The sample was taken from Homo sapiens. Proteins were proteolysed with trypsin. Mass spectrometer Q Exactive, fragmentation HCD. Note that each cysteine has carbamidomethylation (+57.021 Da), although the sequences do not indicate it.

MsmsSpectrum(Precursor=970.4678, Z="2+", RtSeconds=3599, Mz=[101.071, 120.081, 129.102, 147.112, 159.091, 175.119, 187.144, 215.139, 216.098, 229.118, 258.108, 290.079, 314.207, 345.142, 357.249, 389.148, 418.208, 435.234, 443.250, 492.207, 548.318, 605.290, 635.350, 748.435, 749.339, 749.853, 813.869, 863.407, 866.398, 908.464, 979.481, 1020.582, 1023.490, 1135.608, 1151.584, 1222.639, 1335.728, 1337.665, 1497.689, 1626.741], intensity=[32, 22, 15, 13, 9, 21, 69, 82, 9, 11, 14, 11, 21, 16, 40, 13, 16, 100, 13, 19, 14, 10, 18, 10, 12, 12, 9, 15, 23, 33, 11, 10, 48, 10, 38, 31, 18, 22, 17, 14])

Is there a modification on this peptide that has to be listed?
No, there is none to report.

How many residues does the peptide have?
A total of 15 residues.

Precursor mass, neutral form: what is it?
1938.921 Da, from (m/z − 1.00728) × 2.

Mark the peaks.
159.091 [Imm-W] | 175.119 [y1] | 187.144 [a2] | 215.139 [b2] | 229.118 [internal VE] | 290.079 [internal EC] | 314.207 [b3] | 389.148 [internal VEC] | 418.208 [y3-NH3] | 435.234 [y3] | 443.250 [b4] | 548.318 [y4] | 635.350 [y5] | 748.435 [y6] | 813.869 [y12^2] | 863.407 [y13^2] | 908.464 [y7] | 1023.490 [y8] | 1151.584 [y9] | 1337.665 [y10] | 1497.689 [y11] | 1626.741 [y12]

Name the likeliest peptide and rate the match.
TLVECWKDCLSIPYR (90%)

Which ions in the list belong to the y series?
y1, y3, y4, y5, y6, y7, y8, y9, y10, y11, y12 and y13.